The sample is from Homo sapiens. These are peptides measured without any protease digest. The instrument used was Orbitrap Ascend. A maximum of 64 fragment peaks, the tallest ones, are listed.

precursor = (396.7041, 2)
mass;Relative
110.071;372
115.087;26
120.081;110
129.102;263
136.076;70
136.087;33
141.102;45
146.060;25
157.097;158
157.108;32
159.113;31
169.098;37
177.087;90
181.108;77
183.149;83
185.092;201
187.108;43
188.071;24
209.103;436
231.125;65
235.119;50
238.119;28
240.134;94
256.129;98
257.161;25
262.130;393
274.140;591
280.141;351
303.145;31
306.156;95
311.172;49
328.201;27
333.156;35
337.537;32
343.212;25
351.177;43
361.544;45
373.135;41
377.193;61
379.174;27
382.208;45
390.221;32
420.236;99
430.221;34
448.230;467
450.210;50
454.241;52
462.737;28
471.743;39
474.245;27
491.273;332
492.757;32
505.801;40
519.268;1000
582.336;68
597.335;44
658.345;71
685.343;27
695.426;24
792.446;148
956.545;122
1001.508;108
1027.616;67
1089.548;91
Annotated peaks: imm H = 110.071 | internal-AP-CO = 141.102 | internal-PS-CO = 157.097 | internal-AP = 169.098 | y2 = 177.087 | a2 = 181.108 | internal-PS = 185.092 | b2 = 209.103 | internal-AAP = 240.134 | y3-H2O = 256.129 | b3-H2O = 262.130 | y3 = 274.140 | b3 = 280.141 | internal-AAPA = 311.172 | b4 = 377.193 | a5 = 420.236 | b5-H2O = 430.221 | b5 = 448.230 | a6 = 491.273 | b6 = 519.268 | b8-H2O = 685.343
Sequences that fit:
1. HAAPAAPSA - 99%
Modified residues: none | Chemical formula: C34H53N11O11 | Backbone bonds with an ion: 6 of 8 | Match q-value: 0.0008 | Protein: SH2 domain-containing protein 3C (SH2D3C, Q8N5H7)